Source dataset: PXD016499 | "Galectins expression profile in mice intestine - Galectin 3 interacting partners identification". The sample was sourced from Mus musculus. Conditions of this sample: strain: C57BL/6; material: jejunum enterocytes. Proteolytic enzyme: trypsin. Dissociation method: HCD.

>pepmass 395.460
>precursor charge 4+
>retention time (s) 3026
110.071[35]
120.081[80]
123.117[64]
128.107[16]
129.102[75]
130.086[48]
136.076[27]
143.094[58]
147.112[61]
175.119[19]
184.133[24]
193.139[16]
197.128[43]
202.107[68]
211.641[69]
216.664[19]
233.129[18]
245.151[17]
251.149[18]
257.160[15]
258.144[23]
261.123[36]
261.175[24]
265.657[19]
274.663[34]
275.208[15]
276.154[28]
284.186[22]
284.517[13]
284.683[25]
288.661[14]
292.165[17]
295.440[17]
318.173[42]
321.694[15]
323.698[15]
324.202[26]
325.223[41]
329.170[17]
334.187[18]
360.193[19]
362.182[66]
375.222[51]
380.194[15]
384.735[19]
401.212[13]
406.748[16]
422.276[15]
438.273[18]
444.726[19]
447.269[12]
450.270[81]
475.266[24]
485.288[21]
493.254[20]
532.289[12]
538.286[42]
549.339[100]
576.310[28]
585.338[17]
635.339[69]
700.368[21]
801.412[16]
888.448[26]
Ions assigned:
ion	m/z
y1 +K	147.112
y2 +K	275.208
y3 +Y	438.273
y4 +F	585.338
y5 +D	700.368
y6 +T	801.412
y6++	401.212
y7 +S	888.448
y7++	444.726
y8++ +P	493.254
y8+++	329.170
b3 +EIH	380.194
y1-H2O	129.102
y1-NH3	130.086
b3-H2O	362.182
b4-H2O	475.266
b5-H2O	576.310
b5-H2O++	288.661
immonium H	110.071
immonium F	120.081
immonium Y	136.076
Proposed sequence: EIHLTPSTDFYKK (confidence 99%)
Intensity explained: 33%
Cleavages seen: 9 of 12
Protein's organism: Mus musculus
Residues whose order the peaks leave open: E1-H3, L4-T5